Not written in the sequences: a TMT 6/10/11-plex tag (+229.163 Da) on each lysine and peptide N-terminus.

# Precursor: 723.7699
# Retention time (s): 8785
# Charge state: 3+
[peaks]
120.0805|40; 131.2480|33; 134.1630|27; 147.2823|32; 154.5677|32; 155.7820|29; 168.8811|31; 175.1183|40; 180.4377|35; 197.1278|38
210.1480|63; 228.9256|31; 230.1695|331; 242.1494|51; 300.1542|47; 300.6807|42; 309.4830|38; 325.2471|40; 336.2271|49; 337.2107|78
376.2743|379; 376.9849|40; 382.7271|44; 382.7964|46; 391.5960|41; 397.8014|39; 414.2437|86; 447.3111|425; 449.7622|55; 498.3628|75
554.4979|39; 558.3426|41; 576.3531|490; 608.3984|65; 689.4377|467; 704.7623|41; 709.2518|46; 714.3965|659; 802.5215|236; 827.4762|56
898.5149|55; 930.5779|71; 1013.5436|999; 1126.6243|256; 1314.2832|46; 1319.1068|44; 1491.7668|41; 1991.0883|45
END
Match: LGEANIADIIQLLEAK - 99%
Calculated monoisotopic mass: 2168.2822 Da
Precursor mass error: +2.6 ppm
Explained intensity: 76%
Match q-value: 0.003
Organism: Drosophila melanogaster
Observed mass: 2168.288 Da
Stretches of unproven order: L1-N5
Explained peaks: 230.1695 tag ion; 242.1494 int(IQ); 300.1542 int(IAD); 376.2743 y1; 447.3111 y2; 558.3426 y3-H2O; 576.3531 y3; 689.4377 y4; 714.3965 b5; 802.5215 y5; 827.4762 b6; 898.5149 b7; 930.5779 y6; 1013.5436 b8; 1126.6243 b9

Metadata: The sample was obtained from Drosophila melanogaster. Cleavage enzyme: trypsin. The spectra come from Orbitrap Fusion, and fragmentation was by HCD.